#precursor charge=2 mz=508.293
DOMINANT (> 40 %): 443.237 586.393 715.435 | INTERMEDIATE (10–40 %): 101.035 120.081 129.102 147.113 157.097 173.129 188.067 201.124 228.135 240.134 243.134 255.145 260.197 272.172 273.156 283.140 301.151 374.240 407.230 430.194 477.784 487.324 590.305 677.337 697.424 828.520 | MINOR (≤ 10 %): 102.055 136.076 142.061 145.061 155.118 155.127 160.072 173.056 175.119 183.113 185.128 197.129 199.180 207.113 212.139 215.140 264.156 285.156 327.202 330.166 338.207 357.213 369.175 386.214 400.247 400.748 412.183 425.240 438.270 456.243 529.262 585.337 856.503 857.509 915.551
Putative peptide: [Carbamyl]-GSLEVLNLK (confidence 0.99)
Chemical formula: C44H78N12O15; Cleavages seen: 8 of 8; Source protein: Ribosome maturation protein SBDS (SBDS, Q9Y3A5); Taxon: Homo sapiens; Measured neutral mass: 1014.571 Da; Stretches of unproven order: none
Fragment ions: y1 = 147.11; y2 = 260.20; y3 = 374.24; y4 = 487.32; y5 = 586.39; y6 = 715.44; y7 = 828.52; y8 = 915.55; b1 = 101.04; b2 = 188.07; b3 = 301.15; b4 = 430.19; b5 = 529.26; y1-H2O = 129.10; y3-NH3 = 357.21; y6-H2O = 697.42; b3-H2O = 283.14; b4-H2O = 412.18; a2 = 160.07; a3 = 273.16; int. SL-CO = 173.13; int. SL-H2O = 183.11; int. SL = 201.12; int. LE-CO = 215.14; int. LN = 228.14; int. LE = 243.13; int. VLN = 327.20; int. SLE = 330.17; int. EVLN = 456.24; immonium E = 102.06

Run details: The sample derives from Homo sapiens. Experimental condition: material: cells; strain: 143B.TK- and its rho0 derivative (mixed); method: SILAC labelling, Q Exactive; silac mix: rho0 cells versus parental 143B.TK- cells. The proteins were cleaved with trypsin. The method of fragmentation was HCD.